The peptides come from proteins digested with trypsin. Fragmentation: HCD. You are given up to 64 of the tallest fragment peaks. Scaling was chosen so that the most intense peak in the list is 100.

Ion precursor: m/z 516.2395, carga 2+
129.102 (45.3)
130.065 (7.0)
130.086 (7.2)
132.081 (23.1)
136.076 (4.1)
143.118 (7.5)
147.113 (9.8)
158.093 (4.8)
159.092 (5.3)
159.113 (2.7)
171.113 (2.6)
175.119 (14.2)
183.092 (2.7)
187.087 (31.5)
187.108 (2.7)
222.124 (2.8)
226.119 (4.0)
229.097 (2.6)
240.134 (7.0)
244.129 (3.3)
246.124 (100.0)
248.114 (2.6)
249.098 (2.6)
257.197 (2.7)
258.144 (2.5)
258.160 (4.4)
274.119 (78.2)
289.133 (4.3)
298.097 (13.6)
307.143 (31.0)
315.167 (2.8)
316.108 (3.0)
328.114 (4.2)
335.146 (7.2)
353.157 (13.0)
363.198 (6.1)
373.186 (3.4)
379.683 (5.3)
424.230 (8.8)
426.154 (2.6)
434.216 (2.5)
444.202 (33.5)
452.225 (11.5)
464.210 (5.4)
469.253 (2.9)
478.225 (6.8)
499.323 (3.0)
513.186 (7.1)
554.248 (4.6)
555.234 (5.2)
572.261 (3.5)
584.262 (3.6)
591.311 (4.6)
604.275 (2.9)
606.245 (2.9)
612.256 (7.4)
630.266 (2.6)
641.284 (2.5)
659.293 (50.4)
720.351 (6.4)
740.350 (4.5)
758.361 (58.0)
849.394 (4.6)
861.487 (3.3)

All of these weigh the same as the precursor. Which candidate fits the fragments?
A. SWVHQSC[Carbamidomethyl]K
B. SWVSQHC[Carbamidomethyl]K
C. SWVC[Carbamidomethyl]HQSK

SWVSQHC[Carbamidomethyl]K, candidate B. Matched b and y ions per candidate: 7 for A, 9 for B and 6 for C.

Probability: 0.99
Peak annotations: y1 147.113, y2 307.143, y3 444.202, y4 572.261, y5 659.293, y6 758.361, y6^2 379.683, b2 274.119, b3 373.186, y1-18 129.102, y1-17 130.086, y2-18 289.133, y4-18 554.248, y4-17 555.234, y5-18 641.284, y6-18 740.350, y7-17^2 464.210, a2 246.124, VS-28 internal 159.113, VS internal 187.108, HC[Carbamidomethyl] internal 298.097, VSQ internal 315.167, SQH-18 internal 335.146, SQH internal 353.157, QHC[Carbamidomethyl] internal 426.154, VSQH internal 452.225, SQHC[Carbamidomethyl] internal 513.186, immonium W 159.092